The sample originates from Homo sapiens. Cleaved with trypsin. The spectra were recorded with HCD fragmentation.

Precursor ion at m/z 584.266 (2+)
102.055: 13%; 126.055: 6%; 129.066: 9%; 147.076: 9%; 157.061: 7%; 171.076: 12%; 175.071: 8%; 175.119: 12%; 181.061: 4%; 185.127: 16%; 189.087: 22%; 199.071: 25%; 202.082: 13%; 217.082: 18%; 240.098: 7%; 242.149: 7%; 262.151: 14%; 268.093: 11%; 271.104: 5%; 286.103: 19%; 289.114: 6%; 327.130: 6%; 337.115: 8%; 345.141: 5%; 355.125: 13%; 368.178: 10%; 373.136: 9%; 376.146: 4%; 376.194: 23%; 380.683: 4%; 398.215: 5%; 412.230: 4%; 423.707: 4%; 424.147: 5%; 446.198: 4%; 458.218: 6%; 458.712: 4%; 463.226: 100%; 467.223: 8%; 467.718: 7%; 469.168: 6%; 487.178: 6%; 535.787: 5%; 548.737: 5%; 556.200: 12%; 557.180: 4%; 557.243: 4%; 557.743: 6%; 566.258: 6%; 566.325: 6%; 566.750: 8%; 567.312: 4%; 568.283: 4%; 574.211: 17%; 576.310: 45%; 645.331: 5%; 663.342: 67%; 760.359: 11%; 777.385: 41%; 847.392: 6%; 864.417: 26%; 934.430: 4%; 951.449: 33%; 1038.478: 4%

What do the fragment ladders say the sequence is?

The precursor ion at m/z 584.266 carries charge 2+, so its neutral mass is 1166.517 Da.

y series (read from the C-terminus; start 19.018, water plus a proton):
y1 175.119: +156.101 = R
y2 262.151: +87.032 = S
y3 376.194: +114.043 = N
y4 463.226: +87.032 = S
y5 576.310: +113.084 = L/I
y6 663.342: +87.032 = S
y7 777.385: +114.043 = N
y8 864.417: +87.032 = S
y9 951.449: +87.032 = S
y10 1038.478: +87.029 = S
From the final y ion to the full peptide (MH+): 129.05 = E

It matches ESSSNSLSNSR, which is 1166.516 Da by calculation. The ladders do not distinguish L from I.

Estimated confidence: 99%
Marked peaks:
- 102.06: a1
- 147.08: int(SS-CO)
- 157.06: int(SS-H2O)
- 175.07: int(SS)
- 175.12: y1
- 189.09: a2
- 199.07: b2-H2O
- 202.08: int(SN)
- 217.08: b2
- 262.15: y2
- 271.10: int(SSN-H2O)
- 286.10: b3-H2O
- 289.11: int(SSN)
- 373.14: b4-H2O
- 376.15: int(SSSN)
- 376.19: y3
- 380.68: y7-NH3++
- 423.71: y8-H2O++
- 446.20: y4-NH3
- 463.23: y4
- 467.22: y9-H2O++
- 467.72: y9-NH3++
- 487.18: b5-H2O
- 574.21: b6-H2O
- 576.31: y5
- 645.33: y6-H2O
- 663.34: y6
- 760.36: y7-NH3
- 777.39: y7
- 847.39: y8-NH3
- 864.42: y8
- 934.43: y9-NH3
- 951.45: y9
- 1038.48: y10